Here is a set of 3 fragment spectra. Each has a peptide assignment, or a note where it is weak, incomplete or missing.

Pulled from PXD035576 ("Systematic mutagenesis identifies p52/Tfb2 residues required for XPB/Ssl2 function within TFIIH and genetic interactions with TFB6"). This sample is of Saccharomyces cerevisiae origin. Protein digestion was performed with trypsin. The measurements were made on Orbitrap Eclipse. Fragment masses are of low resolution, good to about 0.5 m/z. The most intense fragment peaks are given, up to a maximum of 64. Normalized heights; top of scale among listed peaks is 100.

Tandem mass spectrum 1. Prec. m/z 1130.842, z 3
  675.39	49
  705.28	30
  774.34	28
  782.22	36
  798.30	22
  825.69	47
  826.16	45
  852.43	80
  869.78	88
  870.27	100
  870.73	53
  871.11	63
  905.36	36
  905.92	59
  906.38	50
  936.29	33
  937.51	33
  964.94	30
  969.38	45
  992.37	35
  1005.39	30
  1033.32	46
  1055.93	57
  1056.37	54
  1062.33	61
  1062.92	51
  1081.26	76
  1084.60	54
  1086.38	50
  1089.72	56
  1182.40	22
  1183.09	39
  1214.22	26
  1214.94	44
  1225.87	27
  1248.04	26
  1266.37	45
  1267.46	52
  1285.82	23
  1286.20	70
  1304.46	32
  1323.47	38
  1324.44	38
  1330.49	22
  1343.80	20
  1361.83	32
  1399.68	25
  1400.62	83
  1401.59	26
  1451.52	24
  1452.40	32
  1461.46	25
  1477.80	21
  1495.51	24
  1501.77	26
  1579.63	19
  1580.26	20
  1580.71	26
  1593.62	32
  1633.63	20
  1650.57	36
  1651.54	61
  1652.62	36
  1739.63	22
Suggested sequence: SYPSEFAN(deam)QNQGGAQAPFDIDDLAFDLDGTGK picked at isotope +1
Match probability: 45%
Other contenders: SYPSEFANQN(deam)QGGAQAPFDIDDLAFDLDGTGK picked at isotope +1 (prob. 20%); SYPSEFANQ(deam)NQGGAQAPFDIDDLAFDLDGTGK picked at isotope +1 (prob. 15%); SYPSEFANQNQ(deam)GGAQAPFDIDDLAFDLDGTGK picked at isotope +1 (prob. 5%); other (prob. 15%)
Fragment annotation, assuming the first: [(705.28, "y(7)"), (782.22, "b(7)"), (826.16, "b(16)^2"), (852.43, "y(8)"), (870.27, "y(16)^2"), (905.92, "y(17)^2"), (969.38, "y(18)^2"), (1005.39, "y(19)^2"), (1033.32, "y(20)^2"), (1062.92, "b(20)^2"), (1183.09, "y(23)^2"), (1266.37, "y(12)"), (1267.46, "b(11)"), (1304.46, "y(25)^2"), (1324.44, "b(12)"), (1400.62, "b(26)^2"), (1452.40, "b(14)"), (1580.71, "b(15)"), (1593.62, "b(30)^2"), (1633.63, "b(16)-18"), (1651.54, "b(16) or y(31)^2")]

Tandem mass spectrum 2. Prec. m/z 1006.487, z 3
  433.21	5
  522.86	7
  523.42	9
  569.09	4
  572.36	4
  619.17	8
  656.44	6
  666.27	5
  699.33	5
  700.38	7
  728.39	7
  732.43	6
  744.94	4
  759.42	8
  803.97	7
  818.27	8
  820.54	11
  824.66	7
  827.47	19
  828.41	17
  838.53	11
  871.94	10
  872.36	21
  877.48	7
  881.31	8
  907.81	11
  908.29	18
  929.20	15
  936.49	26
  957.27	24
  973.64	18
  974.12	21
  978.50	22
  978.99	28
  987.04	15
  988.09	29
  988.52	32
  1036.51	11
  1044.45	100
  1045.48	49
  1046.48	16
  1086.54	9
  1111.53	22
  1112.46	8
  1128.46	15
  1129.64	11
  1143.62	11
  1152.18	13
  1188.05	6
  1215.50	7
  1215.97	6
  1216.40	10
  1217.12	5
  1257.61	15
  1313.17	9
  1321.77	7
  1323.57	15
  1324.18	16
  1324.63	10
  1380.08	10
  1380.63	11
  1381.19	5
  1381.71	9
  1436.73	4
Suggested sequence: QEISEEETTVKPLFQNVPEQGEEPMK picked at isotope +1
Match probability: 90%
Other contenders: none found
Bonds covered: 10 of 25
Fragment annotation: [(522.86, "y(9)^2"), (572.36, "y(10)^2"), (699.33, "b(6)-17"), (818.27, "y(7)"), (827.47, "b(7)-18"), (987.04, "b(17)^2"), (1036.51, "y(18)^2"), (1044.45, "y(9)"), (1045.48, "y(9) M+1"), (1086.54, "y(19)^2"), (1128.46, "b(10)-18"), (1129.64, "b(10)-18 M+1"), (1143.62, "y(10)"), (1215.50, "y(21)^2"), (1257.61, "y(11)"), (1321.77, "b(23)^2"), (1323.57, "y(23)^2"), (1380.63, "y(24)^2")]

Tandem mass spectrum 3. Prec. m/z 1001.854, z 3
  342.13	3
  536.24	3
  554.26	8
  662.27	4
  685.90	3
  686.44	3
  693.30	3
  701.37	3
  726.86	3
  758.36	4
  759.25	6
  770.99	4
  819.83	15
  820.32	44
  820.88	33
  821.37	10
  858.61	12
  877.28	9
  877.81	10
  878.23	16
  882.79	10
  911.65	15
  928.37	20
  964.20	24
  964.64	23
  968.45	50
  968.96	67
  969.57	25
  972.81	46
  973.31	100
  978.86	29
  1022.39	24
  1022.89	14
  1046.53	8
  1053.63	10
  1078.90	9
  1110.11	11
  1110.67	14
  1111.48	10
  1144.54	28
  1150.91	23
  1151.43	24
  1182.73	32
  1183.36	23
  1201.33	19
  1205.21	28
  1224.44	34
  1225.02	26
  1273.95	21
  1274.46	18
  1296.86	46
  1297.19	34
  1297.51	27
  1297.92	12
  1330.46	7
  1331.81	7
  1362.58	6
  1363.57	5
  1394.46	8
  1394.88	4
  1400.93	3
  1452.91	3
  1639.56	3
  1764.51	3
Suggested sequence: EVLIVFGSLSTTDPGDIHQ(deam)TIDSLVSEK picked at isotope +2
Match probability: 75%
Other contenders: EVLIVFGSLSTTDPGDIHQTIDSLVSEK picked at isotope +3 (prob. 15%)
Either deamidation, or the instrument picked a heavier isotope.
Fragment annotation, assuming the first: [(342.13, "b(3)"), (536.24, "b(5)-18"), (554.26, "b(5)"), (662.27, "y(6)"), (685.90, "y(12)^2"), (701.37, "b(6)"), (758.36, "b(7)"), (820.32, "y(15)^2"), (878.23, "y(16)^2"), (928.37, "y(17)^2"), (978.86, "y(18)^2"), (1022.39, "y(19)^2"), (1078.90, "y(20)^2"), (1151.43, "y(22)^2"), (1205.21, "b(23)-18^2"), (1224.44, "y(23)^2"), (1273.95, "y(24)^2"), (1362.58, "b(13)"), (1363.57, "b(13) M+1")]